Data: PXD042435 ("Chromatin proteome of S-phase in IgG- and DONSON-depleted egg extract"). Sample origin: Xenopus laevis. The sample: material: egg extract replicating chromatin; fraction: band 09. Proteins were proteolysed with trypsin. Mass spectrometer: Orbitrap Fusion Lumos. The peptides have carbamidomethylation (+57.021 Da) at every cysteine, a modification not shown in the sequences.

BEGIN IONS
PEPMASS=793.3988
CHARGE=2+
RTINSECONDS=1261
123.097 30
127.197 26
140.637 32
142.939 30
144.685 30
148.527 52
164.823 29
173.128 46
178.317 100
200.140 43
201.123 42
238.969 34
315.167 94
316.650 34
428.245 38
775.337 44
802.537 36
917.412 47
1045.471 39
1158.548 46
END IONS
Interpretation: SLNILQSTNM[+15.9949]AYSK
Assignment confidence: 0.90
Chemical formula: C67H112N18O24S
Monoisotopic mass: 1584.7818 Da
Precursor error: +0.8 ppm
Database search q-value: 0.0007
Assigned peaks:
a2 173.128
b2 201.123
b3 315.167
b4 428.245
y8 917.412
y9 1045.471
y10 1158.548